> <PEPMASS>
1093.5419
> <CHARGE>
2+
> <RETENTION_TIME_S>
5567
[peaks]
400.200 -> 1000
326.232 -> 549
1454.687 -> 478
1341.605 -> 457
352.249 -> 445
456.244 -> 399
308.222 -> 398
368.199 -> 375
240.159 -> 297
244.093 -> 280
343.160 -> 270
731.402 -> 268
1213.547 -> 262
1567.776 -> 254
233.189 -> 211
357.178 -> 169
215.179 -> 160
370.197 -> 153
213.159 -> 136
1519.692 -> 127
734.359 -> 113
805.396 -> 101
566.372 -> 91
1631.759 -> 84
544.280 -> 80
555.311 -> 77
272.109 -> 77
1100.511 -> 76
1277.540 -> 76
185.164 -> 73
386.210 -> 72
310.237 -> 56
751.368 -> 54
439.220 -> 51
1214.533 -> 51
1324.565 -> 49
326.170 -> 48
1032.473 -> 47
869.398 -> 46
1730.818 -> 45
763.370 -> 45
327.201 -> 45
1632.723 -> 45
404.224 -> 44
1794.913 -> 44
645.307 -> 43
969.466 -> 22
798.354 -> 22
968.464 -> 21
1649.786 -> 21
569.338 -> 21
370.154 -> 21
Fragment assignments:
185.16: a2
213.16: b2
327.20: b3
439.22: b4-NH3
456.24: b4
555.31: b5
734.36: y8-CH4SO
798.35: y8
805.40: y9-CH4SO
869.40: y9
1277.54: y12
1341.61: y13-CH4SO
1454.69: y14-CH4SO
1631.76: y15
1730.82: y16
Best candidate: VLNEVLLQNMYAGFAGSM(ox)GR
Estimated confidence: 0.85
Other contenders: other (0.15)
PTMs: oxidation on M18; Formula: C95H152N26O29S2; Mass error: +1.5 ppm; Cleavages seen: 7 of 19; Observed mass: 2185.069 Da; Residues whose order the peaks leave open: V1-L2, L6-Q8, N9-Y11, G13-R20

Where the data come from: The sample was prepared from Arabidopsis thaliana. Experimental condition: strain: Col-0; material: roots; treatment: naphthyl acetic acid; dose: 5 µM; time: 3 days after treatment (17 days growth); medium: 0.3x Murashige and Skoog, 1% sucrose, liquid; extract: anti-GFP co-immunoprecipitation of crosslinked microsomes. The protease here was trypsin. Instrument: Q Exactive.